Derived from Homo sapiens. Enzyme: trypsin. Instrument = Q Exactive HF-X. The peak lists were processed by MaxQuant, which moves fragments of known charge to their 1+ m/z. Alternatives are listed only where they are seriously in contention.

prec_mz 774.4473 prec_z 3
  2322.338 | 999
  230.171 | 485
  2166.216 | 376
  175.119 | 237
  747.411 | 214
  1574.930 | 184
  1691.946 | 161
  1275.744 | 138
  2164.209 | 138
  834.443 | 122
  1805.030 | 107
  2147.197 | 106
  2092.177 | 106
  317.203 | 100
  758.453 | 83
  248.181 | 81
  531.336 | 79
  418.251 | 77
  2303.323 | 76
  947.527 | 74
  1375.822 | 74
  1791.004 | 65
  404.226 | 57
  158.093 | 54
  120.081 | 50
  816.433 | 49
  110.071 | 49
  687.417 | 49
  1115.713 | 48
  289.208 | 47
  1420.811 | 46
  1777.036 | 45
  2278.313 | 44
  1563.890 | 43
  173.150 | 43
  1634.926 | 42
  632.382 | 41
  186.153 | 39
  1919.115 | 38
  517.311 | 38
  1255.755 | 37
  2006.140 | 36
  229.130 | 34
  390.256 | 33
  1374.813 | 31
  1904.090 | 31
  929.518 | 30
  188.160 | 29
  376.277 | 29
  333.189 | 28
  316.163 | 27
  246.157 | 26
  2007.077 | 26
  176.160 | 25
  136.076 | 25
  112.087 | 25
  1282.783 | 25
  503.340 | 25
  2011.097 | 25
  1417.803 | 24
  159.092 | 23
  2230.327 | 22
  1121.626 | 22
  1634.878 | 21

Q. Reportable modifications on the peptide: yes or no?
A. Yes, as follows: a TMT 6/10/11-plex tag on the N-terminus, carbamidomethylation on C9 and a TMT 6/10/11-plex tag on K10.

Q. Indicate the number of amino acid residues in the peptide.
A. 18 residues in total.

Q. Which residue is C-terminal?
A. Residue: arginine (R).

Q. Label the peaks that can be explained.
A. 230.171 is intact tag, 175.119 is y1, 747.411 is b5, 1574.930 is y13, 1691.946 is b12, 1275.744 is y10, 834.443 is b6, 1805.030 is b13, 317.203 is b1, 758.453 is y8, 531.336 is b3, 418.251 is b2, 947.527 is b7, 1791.004 is y15, 404.226 is y4, 158.093 is y1-NH3, 816.433 is b6-H2O, 687.417 is y7, 1115.713 is y9, 289.208 is a1, 1777.036 is a13, 1563.890 is b10, 1634.926 is b11, 632.382 is b4, 517.311 is y5, 229.130 is y2-NH3, 390.256 is a2, 1374.813 is y11, 1904.090 is y16, 929.518 is b7-H2O, 333.189 is y3, 316.163 is y3-NH3, 246.157 is y2, 112.087 is Imm-R-NH3, 503.340 is a3

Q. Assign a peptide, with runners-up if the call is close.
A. [TMT6plex]-STLTDSLVC[Carbamidomethyl]K[TMT6plex]AGIIASAR
Certainty: near certain, 99%

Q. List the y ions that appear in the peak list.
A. y1, y2, y3, y4, y5, y7, y8, y9, y10, y11, y13, y15 and y16.

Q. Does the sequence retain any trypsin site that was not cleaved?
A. 1 left uncut: after K10.